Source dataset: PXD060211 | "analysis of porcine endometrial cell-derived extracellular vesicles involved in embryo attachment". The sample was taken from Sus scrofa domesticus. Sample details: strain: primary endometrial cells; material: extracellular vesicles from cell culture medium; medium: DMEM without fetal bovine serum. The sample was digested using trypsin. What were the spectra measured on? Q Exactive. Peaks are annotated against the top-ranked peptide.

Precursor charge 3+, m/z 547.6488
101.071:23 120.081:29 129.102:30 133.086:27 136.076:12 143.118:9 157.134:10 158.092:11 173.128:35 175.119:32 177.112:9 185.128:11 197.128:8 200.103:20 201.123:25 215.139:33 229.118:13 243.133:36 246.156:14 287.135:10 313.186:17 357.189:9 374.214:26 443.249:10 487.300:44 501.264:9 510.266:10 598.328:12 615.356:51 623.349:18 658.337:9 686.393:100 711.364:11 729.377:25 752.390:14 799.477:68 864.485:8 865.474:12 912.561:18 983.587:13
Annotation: 686.393 -> y6; 799.477 -> y7; 615.356 -> y5; 487.300 -> y4; 243.133 -> b2; 173.128 -> int VT-CO; 215.139 -> a2; 175.119 -> y1; 374.214 -> y3; 201.123 -> int VT; 729.377 -> b7; 101.071 -> imm(Q); 200.103 -> int QA; 912.561 -> y8; 313.186 -> int QAL; 246.156 -> y2; 229.118 -> int EV; 598.328 -> y5-NH3; 185.128 -> int AL; 711.364 -> b7-H2O; 158.092 -> y1-NH3; 287.135 -> int SQA; 157.134 -> int AL-CO; 443.249 -> b4; 658.337 -> b6; 357.189 -> y3-NH3
Candidate peptides: {"LEVTSQALLAQLQAR": "confident, 99%"}
Theoretical neutral mass: 1639.9257 Da
Share of listed intensity explained: 76%
Protein's organism: Sus scrofa
Observed mass: 1639.925 Da
Order not fixed by the main ion series: L1-E2, V3-T4, S5-Q6